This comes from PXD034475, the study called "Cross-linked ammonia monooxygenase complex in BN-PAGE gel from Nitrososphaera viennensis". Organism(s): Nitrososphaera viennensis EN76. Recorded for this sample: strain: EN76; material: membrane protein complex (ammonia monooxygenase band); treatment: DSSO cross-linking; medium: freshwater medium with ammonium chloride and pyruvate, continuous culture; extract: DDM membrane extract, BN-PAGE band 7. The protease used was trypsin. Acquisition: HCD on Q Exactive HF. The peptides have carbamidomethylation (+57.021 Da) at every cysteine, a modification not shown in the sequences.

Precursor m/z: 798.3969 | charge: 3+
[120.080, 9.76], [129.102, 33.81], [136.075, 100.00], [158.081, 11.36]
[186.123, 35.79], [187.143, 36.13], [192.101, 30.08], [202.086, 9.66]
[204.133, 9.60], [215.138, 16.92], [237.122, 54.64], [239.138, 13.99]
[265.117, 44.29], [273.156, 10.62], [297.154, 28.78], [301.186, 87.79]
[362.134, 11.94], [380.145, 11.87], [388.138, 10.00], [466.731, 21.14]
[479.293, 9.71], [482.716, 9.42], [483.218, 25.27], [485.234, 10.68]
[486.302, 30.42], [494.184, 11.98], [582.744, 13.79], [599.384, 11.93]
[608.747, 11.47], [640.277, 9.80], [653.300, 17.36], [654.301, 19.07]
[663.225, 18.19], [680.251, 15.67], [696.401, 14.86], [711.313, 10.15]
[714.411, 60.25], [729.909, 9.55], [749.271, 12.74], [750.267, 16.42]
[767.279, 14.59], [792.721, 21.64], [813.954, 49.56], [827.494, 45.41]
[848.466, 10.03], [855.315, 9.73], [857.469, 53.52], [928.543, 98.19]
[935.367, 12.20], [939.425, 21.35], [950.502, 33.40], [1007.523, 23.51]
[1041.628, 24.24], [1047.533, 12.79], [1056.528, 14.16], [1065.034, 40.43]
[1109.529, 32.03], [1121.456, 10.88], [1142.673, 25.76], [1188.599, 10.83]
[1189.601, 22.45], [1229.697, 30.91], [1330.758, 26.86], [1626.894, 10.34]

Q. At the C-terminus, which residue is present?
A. That is lysine (K).

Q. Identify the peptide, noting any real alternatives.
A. YTDNGESPAQTSTITIS(+27.99)IGKPGK [90%]

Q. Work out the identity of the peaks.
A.
204.13 y2
301.19 y3
486.30 y5
599.38 y6
714.41 y7
827.49 y8
928.54 y9
1041.63 y10
1142.67 y11
1229.70 y12
1330.76 y13
729.91 y14^2
1626.89 y16
813.95 y16^2
857.47 y17^2
950.50 y19^2
1007.52 y20^2
1065.03 y21^2
265.12 b2
380.15 b3
494.18 b4
680.25 b6
767.28 b7
935.37 b9
129.10 y1-H2O
186.12 y2-H2O
696.40 y7-H2O
848.47 y17-H2O^2
1056.53 y21-NH3^2
362.13 b3-H2O
663.23 b6-NH3
749.27 b7-H2O
237.12 a2
792.72 prec-NH3^3
187.14 internal-TI-CO
215.14 internal-TI
297.15 internal-PAQ
485.23 internal-PAQTS
136.08 Y immonium

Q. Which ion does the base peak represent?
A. The peak at m/z 136.075 is assigned to Y immonium, which represents the immonium ion of tyrosine.